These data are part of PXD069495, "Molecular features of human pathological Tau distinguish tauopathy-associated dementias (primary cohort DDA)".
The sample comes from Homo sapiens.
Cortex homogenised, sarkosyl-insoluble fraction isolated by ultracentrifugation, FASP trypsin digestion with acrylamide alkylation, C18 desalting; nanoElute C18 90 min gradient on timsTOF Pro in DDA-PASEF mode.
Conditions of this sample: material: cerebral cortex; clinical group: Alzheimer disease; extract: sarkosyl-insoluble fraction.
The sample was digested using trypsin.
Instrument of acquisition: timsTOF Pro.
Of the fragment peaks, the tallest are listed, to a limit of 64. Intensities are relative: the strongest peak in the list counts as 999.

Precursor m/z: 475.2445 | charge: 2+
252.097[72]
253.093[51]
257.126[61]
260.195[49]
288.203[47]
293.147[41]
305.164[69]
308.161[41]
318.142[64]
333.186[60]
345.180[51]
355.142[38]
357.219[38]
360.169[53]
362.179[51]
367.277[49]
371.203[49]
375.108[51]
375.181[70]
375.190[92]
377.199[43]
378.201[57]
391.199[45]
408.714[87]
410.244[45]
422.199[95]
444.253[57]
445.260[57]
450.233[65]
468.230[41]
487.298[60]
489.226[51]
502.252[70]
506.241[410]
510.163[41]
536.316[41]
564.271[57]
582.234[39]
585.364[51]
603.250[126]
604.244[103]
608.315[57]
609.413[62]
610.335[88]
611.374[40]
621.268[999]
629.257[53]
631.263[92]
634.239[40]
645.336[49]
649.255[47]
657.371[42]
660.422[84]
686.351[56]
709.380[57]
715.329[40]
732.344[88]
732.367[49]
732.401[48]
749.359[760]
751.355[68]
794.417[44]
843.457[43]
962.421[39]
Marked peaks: y3 at 377.199 | y4 at 506.241 | y5 at 621.268 | y6 at 749.359 | y6++ at 375.181 | b4 at 444.253 | y3-NH3 at 360.169 | y5-H2O at 603.250 | y5-NH3 at 604.244 | y6-NH3 at 732.344
Proposed sequence: SLKDEMAR, probability 95%
Modifications: none; Protein: Glial fibrillary acidic protein (GFAP, P14136); Protein's organism: Homo sapiens; Cleavage: one end was not made by the enzyme